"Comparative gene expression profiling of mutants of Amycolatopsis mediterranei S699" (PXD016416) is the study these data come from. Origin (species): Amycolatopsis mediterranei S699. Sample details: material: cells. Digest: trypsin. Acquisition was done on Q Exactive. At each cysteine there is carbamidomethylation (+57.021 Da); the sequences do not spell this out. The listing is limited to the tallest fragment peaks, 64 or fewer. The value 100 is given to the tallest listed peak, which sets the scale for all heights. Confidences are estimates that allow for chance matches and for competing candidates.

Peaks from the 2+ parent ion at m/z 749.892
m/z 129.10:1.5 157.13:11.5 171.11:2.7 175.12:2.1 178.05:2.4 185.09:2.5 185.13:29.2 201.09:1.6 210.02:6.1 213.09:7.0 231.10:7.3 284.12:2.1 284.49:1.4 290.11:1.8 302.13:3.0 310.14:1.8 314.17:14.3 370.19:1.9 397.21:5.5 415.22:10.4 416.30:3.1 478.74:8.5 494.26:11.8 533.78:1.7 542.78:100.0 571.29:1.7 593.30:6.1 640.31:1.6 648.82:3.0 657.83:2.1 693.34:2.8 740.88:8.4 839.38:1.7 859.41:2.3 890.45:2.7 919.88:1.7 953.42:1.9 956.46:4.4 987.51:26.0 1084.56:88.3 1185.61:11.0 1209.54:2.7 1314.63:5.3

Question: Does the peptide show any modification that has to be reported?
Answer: Modifications to report: none.

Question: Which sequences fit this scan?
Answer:
  LAETPPSEEELRK	very high

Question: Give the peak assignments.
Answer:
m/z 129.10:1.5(y_1-H2O+) 157.13:11.5(a_2+) 171.11:2.7(?) 175.12:2.1(?) 178.05:2.4(?) 185.09:2.5(int. PS) 185.13:29.2(b_2+) 201.09:1.6(int. AE) 210.02:6.1(?) 213.09:7.0(int. ET-H2O) 231.10:7.3(int. ET) 284.12:2.1(int. AET-H2O) 284.49:1.4(?) 290.11:1.8(?) 302.13:3.0(int. AET) 310.14:1.8(?) 314.17:14.3(b_3+) 370.19:1.9(?) 397.21:5.5(b_4-H2O+) 415.22:10.4(b_4+) 416.30:3.1(y_3+) 478.74:8.5(?) 494.26:11.8(y_8++) 533.78:1.7(y_9-H2O++) 542.78:100.0(y_9++) 571.29:1.7(?) 593.30:6.1(y_10++) 640.31:1.6(?) 648.82:3.0(y_11-H2O++) 657.83:2.1(y_11++) 693.34:2.8(y_12++) 740.88:8.4(prec-H2O++) 839.38:1.7(?) 859.41:2.3(?) 890.45:2.7(y_7+) 919.88:1.7(?) 953.42:1.9(?) 956.46:4.4(?) 987.51:26.0(y_8+) 1084.56:88.3(y_9+) 1185.61:11.0(y_10+) 1209.54:2.7(?) 1314.63:5.3(?)

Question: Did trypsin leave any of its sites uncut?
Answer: n = 1; after R12.

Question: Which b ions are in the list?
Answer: b2, b3 and b4.

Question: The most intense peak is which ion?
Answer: Identity of m/z 542.78: y_9++ - the last 9 residues (PPSEEELRK), charge 2+.

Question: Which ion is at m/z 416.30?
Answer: mz=416.30; ion=y_3+; description=the last 3 residues (LRK), charge 1+